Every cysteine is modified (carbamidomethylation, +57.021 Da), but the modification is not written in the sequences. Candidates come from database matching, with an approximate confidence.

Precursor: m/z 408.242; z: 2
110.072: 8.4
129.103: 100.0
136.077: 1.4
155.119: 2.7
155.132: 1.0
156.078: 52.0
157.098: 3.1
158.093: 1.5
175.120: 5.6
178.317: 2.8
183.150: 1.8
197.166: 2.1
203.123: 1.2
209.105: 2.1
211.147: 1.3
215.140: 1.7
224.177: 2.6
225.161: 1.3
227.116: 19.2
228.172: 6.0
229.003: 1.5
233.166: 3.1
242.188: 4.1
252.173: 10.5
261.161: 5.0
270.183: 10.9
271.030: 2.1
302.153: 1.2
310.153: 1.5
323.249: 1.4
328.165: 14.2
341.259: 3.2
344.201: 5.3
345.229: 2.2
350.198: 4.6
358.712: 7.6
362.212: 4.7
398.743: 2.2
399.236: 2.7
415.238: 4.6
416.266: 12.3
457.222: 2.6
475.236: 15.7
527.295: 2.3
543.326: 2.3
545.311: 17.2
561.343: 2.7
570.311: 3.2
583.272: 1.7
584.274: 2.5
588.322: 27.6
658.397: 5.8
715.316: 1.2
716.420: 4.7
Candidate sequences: {"VKLFTAH": "almost certain, 99%"}
Chemical formula: C39H62N10O9
Calculated monoisotopic mass: 814.4701 Da
Explained intensity: 49%
Bond coverage: 6 of 6
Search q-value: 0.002
Organism: Homo sapiens
Observed mass: 814.469 Da
Cleavage: one end was not made by the enzyme
What each peak is: 110.072 [imm(H)], 156.078 [y1], 209.105 [y2-H2O], 211.147 [b2-NH3], 227.116 [y2], 228.172 [b2], 233.166 [internal LF-CO], 242.188 [internal KL], 261.161 [internal LF], 310.153 [y3-H2O], 323.249 [b3-H2O], 328.165 [y3], 341.259 [b3], 344.201 [internal LFT-H2O], 350.198 [y6-NH3^2], 358.712 [y6^2], 362.212 [internal LFT], 399.236 [precursor-H2O^2], 457.222 [y4-H2O], 475.236 [y4], 570.311 [y5-H2O], 588.322 [y5], 716.420 [y6]

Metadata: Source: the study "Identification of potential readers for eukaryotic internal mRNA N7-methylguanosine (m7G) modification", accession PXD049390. The sample was obtained from Homo sapiens. The sample: strain: HepG2; material: cell lysate; extract: biotinylated RNA probe streptavidin pull-down; fraction: gel band 02. The digest was prepared with trypsin. The spectra were recorded on Orbitrap Fusion Lumos.